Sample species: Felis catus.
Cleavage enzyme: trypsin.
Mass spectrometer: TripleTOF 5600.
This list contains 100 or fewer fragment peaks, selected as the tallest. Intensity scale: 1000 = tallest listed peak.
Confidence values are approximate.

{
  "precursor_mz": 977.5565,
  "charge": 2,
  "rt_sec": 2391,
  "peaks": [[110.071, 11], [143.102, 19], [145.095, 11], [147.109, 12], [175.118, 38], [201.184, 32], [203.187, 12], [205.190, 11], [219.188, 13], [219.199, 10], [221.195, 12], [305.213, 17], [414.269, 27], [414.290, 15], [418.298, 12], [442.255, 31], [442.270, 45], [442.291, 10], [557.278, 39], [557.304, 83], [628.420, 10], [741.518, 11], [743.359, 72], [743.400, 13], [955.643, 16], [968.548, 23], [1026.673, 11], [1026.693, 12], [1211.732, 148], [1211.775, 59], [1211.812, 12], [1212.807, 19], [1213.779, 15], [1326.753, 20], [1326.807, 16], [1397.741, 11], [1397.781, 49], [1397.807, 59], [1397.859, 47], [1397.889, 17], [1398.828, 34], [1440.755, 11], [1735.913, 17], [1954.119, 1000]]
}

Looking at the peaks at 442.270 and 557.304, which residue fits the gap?
Peak-to-peak difference 115.034; matches aspartate (D), residue mass 115.027.

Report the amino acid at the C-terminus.
Arginine, i.e. R.

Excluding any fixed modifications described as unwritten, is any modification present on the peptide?
Yes, namely an iTRAQ 8-plex tag on the N-terminus.

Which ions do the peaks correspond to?
y1 +R (175.118); y5 (628.420); y8 +TLL (955.643); y9 +A (1026.673); y11 +GQ (1211.732); y12 +D (1326.753); y13 +A (1397.807); b1 +(itraq8)-H (442.270); b2 +D (557.304); b4 +AD (743.359); b11 (1440.755); a1 (414.269); prec-18^2 (968.548); Imm-H (110.071); tag ion (305.213)

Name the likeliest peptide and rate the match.
(itraq8)-HDADGQATLLNLLLR 0.99

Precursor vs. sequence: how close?
Using the theoretical m/z of 977.5548, one obtains an error of +1.7 ppm.

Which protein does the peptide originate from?
PCI domain-containing protein (PSMD3, A0ABI7ZCA6), residues 194 to 208.

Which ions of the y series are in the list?
y1, y5, y8, y9, y11, y12 and y13.

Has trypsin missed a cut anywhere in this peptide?
No, none.